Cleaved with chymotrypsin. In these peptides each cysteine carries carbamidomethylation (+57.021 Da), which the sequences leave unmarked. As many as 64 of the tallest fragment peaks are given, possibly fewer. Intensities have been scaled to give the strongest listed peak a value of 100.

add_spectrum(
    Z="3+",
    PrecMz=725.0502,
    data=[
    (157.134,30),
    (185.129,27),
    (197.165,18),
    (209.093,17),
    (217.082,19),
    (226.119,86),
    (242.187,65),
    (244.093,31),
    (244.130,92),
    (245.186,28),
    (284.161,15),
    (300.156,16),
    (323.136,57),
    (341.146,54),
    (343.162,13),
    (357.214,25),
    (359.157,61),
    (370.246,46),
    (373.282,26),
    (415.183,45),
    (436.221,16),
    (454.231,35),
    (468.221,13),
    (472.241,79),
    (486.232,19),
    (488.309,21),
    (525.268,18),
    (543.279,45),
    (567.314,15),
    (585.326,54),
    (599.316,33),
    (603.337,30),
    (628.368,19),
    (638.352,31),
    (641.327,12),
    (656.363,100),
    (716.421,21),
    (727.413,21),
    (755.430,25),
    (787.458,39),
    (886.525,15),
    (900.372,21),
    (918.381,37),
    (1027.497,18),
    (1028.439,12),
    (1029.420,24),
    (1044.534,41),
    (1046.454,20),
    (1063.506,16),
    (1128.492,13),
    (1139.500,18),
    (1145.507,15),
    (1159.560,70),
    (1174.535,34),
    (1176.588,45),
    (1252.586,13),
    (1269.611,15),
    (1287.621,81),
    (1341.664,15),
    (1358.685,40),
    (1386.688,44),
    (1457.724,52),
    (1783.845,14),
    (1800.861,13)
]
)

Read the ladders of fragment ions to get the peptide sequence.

From precursor m/z 725.0502 and charge 3+, the neutral mass comes to 2172.129 Da.

Reading from the C-terminal end, the y series starts at water plus a proton (19.018):
y2 245.186: +226.168 = perhaps L/I + L/I
y3 373.282: +128.096 = K
y4 488.309: +115.027 = D
y5 603.337: +115.028 = D
y6 716.421: +113.084 = L/I
y7 787.458: +71.037 = A
y8 886.525: +99.067 = V
From the last y ion to the whole peptide (MH+): 1286.61 = unidentified residues

Take a proton (1.007) as the start and read the b series from the N-terminus:
b2 242.187: +241.180 = possibly K + L/I
b3 370.246: +128.059 = Q
b5 599.316: +229.070 = possibly D + N
b6 727.413: +128.097 = K
b 1044.534: +317.121 = possibly M + W
b 1159.560: +115.026 = D
b 1287.621: +128.061 = Q
b 1386.688: +99.067 = V
b 1457.724: +71.036 = A
b 1800.861: +343.137 = unidentified residues
From the last b ion to the whole peptide (MH+, less water): 354.26 = unidentified residues

So far the sequence reads [241.180]Q[229.070]K[317.121]DQVALDDK[226.168], with masses in place of the unread parts. Each L may be isoleucine.

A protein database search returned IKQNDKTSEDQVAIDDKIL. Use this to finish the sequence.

Gap 241.180 -> IK (241.179)
Gap 229.070 -> ND (229.070)
Gap 317.121 -> TSE (317.122)
Gap 226.168 -> IL (226.168)
Total: 2172.127 Da calculated, 2172.129 Da from the precursor.

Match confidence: 99%
Assigned peaks: 245.186: y2 +IL, 373.282: y3 +K, 488.309: y4 +D, 603.337: y5 +D, 716.421: y6 +I, 787.458: y7 +A, 886.525: y8 +V, 242.187: b2 +IK, 370.246: b3 +Q, 599.316: b5 +ND, 727.413: b6 +K, 1044.534: b9 +TSE, 1159.560: b10 +D, 1287.621: b11 +Q, 1386.688: b12 +V, 1457.724: b13 +A, 1800.861: b16 +IDD, 585.326: y5-H2O, 1269.611: b11-H2O, 1783.845: b16-NH3, 1358.685: a12, 300.156: AID internal, 343.162: DQV internal, 357.214: DKI internal, 359.157: DDK internal, 415.183: AIDD internal, 472.241: IDDK internal, 486.232: KQND internal